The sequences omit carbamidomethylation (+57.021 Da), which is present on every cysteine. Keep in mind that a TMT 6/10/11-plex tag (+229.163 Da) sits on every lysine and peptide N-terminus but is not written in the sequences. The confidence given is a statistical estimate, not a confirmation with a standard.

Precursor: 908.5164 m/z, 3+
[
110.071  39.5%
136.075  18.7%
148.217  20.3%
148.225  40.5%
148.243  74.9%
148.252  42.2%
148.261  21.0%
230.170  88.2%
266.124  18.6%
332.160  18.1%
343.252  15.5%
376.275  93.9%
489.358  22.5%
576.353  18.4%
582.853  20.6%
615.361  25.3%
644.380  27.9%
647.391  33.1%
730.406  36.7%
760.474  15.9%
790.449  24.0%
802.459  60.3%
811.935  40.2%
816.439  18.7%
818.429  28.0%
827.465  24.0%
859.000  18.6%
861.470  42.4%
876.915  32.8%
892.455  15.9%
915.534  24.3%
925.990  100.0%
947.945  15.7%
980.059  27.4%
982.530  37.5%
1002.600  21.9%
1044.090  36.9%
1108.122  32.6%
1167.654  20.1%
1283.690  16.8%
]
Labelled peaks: b12++ = 925.990; y1+ = 376.275; tag ion = 230.170; b11++ = 861.470; b10++ = 811.935; b13++ = 982.530; b9++ = 730.406; y4+ = 647.391; b7++ = 615.361; y7+ = 1002.600; Imm-Y = 136.075; y3+ = 576.353; y5+ = 760.474
Suggested sequence: EAAIKEETEYVELLAAEK
Estimated probability: 99%
Modifications: only the fixed ones
Formula: C114[13C]12H206N23[15N]3O39
Bonds covered: 9 of 17
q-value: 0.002
Source protein: Cation/H+ exchanger transmembrane domain-containing protein (TMCO3, A0ABI7YTH8)
Position in protein: 144-161
Protein's organism: Felis catus

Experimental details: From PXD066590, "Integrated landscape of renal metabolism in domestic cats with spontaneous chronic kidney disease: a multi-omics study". Sample organism: Felis catus. Recorded for this sample: material: kidney cortex. Proteolytic enzyme: trypsin. The instrument used was Orbitrap Fusion Lumos.